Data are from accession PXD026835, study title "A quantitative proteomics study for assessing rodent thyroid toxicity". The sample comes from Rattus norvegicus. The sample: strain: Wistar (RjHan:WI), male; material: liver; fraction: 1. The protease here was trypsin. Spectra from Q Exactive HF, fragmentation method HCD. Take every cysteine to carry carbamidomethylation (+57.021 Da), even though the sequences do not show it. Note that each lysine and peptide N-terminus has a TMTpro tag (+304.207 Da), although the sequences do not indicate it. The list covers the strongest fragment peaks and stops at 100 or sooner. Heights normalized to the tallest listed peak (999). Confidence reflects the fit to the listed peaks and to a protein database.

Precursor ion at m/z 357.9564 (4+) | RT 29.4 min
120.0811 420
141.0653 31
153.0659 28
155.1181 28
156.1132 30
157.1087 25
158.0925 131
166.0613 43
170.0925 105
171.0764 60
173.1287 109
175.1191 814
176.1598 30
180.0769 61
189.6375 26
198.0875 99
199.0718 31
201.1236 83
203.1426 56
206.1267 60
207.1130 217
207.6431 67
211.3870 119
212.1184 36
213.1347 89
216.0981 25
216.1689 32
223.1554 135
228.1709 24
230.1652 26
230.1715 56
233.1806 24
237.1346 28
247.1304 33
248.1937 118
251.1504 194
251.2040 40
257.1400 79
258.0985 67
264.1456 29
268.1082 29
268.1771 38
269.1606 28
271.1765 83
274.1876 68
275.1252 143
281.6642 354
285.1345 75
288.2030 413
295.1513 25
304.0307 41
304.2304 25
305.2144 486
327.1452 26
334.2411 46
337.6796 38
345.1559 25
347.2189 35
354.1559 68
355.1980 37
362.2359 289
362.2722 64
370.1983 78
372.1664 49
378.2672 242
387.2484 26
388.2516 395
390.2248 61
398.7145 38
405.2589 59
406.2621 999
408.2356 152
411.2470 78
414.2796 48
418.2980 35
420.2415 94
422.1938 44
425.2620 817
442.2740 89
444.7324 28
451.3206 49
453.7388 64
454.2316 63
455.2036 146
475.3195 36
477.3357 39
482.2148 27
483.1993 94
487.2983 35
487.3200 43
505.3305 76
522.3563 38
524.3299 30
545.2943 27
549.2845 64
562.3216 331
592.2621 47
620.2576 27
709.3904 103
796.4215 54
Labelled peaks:
120.0811,imm F
157.1087,y1-H2O
158.0925,y1-NH3
175.1191,y1
198.0875,int(QS-H2O)
213.1347,y3²⁺
216.0981,int(QS)
223.1554,int(HL-CO)
237.1346,y5³⁺
247.1304,int(HH-CO)
251.1504,int(HL)
257.1400,int(FH-CO)
271.1765,y2-NH3
275.1252,int(HH)
281.6642,y4²⁺
285.1345,int(FH)
288.2030,y2
305.2144,cleaved tag
354.1559,int(SFH-H2O)
355.1980,y5²⁺
372.1664,int(SFH)
378.2672,a1
398.7145,y6²⁺
406.2621,b1
408.2356,y3-NH3
422.1938,int(FHH)
425.2620,y3
453.7388,y7-H2O²⁺
454.2316,y7-NH3²⁺
477.3357,a2
487.3200,b2-H2O
505.3305,b2
545.2943,y4-NH3
562.3216,y4
709.3904,y5
796.4215,y6
Best candidate: TVQSFHHLR
Estimated probability: 0.99
Also possible: none found
Mods: only the fixed ones
Elemental formula: C58[13C]7H102N18[15N]2O16
Theoretical neutral mass: 1427.7958 Da
Bonds covered: 8 of 8
Measured neutral mass: 1427.796 Da
Order not shown by the fragments: none